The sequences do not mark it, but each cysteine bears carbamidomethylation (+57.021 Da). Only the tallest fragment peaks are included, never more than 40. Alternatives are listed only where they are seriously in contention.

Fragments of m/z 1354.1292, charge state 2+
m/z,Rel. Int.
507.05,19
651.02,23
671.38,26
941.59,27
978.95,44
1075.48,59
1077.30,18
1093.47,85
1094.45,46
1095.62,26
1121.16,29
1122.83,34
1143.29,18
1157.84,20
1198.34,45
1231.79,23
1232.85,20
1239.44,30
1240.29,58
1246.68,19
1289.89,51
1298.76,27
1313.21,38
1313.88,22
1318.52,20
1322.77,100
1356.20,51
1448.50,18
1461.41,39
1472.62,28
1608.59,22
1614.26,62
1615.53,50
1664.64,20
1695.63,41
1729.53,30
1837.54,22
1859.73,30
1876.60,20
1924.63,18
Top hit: TELKPDFFDPASIM[Oxidation]DESVLGVSM[Oxidation]F, high
Formula: C121H183N25O41S2
Monoisotopic mass: 2706.2445 Da
Mass error: -0.2 ppm
Share of listed intensity explained: 30%
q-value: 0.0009
Species: Homo sapiens
Precursor neutral mass: 2706.244 Da
Residues whose order the peaks leave open: T1-E2, L3-F7, P10-I13, D15-F24
Interpreted peaks:
1614.26 y_15
1729.53 y_16 +D
1876.60 y_17 +F
1239.44 y_22^2
1093.47 b_9
1461.41 b_13
1608.59 b_14 +M[Oxidation]
651.02 y_6-H2O
1075.48 b_9-H2O
1094.45 b_9 13C

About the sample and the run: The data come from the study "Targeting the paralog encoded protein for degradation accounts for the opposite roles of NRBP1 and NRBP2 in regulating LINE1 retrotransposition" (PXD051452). Derived from Homo sapiens. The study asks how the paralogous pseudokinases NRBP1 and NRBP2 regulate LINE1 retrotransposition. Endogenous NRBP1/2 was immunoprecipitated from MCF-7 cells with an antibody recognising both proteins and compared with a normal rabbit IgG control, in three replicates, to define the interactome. The sample: strain: MCF-7; material: cells; extract: immunoprecipitate, in-gel trypsin digest. The peptides come from proteins digested with trypsin. Fragments were measured at unit resolution, so match them within 0.5 m/z.